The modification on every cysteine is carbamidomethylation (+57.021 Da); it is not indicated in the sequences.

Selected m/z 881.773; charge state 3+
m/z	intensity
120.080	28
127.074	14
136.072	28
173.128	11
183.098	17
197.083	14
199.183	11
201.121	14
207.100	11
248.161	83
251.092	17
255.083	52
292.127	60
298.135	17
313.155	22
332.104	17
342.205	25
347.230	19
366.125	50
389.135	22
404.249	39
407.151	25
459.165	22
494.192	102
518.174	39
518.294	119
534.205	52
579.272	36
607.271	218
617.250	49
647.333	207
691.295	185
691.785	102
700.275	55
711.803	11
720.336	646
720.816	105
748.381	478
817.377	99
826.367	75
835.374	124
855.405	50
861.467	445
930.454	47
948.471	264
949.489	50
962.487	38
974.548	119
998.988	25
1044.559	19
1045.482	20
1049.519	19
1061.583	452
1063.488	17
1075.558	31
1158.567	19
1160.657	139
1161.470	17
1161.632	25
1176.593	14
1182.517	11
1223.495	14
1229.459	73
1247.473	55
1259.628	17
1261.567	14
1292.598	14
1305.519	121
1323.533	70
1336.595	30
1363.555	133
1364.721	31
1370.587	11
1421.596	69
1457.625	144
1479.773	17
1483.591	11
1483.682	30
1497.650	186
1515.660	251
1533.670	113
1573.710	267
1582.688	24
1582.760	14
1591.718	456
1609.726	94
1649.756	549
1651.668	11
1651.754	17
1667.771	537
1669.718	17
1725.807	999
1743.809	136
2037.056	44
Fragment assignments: 248.161 (y2 +TK), 347.230 (y3 +V), 404.249 (y4 +G), 518.294 (y5 +N), 647.333 (y6 +E), 748.381 (y7 +T), 861.467 (y8 +L), 974.548 (y9 +L), 1061.583 (y10 +S), 1160.657 (y11 +V), 1364.721 (y13 +GF), 1479.773 (y14 +D), 962.487 (y18^2), 2037.056 (y19 +I), 1075.558 (y20^2 +L), 366.125 (b3 +SDY), 494.192 (b4 +Q), 607.271 (b5 +L), 835.374 (b7 +ID), 948.471 (b8 +I), 1336.595 (b12), 1483.682 (b13 +F), 1044.559 (y10-NH3), 817.377 (b7-H2O), 930.454 (b8-H2O), 1261.567 (b11-H2O), 1651.754 (b15-H2O), 342.205 (int. LID), 120.080 (immonium F)
Candidates:
1. SDYQLIDISEDGFVSLLTENGVTK | 0.99
Calculated monoisotopic mass: 2642.2963 Da
Backbone bonds with an ion: 19 of 23
Observed mass: 2642.297 Da
Order not fixed by the main ion series: S1-Y3, S9-E10, T23-K24

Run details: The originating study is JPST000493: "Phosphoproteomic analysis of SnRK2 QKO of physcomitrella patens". The sample: organism: Physcomitrella patens. Protein digestion was performed with trypsin. The instrument in this experiment was TripleTOF 5600.